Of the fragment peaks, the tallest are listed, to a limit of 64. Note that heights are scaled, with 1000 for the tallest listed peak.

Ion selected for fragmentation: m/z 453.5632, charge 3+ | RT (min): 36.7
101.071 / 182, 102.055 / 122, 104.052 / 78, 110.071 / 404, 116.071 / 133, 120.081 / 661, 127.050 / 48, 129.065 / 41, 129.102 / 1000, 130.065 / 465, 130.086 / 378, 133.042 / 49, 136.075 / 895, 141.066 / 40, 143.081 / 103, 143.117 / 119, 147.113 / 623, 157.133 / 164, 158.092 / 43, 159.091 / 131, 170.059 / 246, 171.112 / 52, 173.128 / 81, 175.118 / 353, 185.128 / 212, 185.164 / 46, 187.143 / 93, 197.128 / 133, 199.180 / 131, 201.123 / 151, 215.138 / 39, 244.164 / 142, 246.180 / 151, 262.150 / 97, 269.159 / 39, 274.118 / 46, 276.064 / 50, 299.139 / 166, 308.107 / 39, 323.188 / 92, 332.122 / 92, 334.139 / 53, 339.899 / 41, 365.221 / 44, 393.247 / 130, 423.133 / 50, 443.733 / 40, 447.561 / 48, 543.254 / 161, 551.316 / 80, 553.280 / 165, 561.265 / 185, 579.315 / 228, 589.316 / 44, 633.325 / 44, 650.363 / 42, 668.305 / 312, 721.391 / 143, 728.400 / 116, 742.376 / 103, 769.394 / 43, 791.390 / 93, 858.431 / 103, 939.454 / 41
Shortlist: {"QYKGTLDC[Carbamidomethyl]FVK": "99%"}
Formula: C61H95N15O18S
Calculated monoisotopic mass: 1357.6700 Da
Intensity explained: 48%
Bond coverage: 6 of 10
Observed mass: 1357.668 Da
Order not shown by the fragments: Q1-K3, G4-L6
Marked peaks: 147.113 = y1 | 246.180 = y2 | 393.247 = y3 | 197.128 = y3^2 | 553.280 = y4 | 668.305 = y5 | 939.454 = y8 | 129.102 = y1-H2O | 130.086 = y1-NH3 | 274.118 = b2-H2O | 561.265 = b5-NH3 | 101.071 = a1 | 447.561 = prec-H2O^3 | 423.133 = int DC[Carbamidomethyl]F | 120.081 = F immonium | 133.042 = C(cam) immonium | 136.075 = Y immonium

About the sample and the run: Species: Homo sapiens. Enzyme used for proteolysis: trypsin. Fragmentation method: HCD.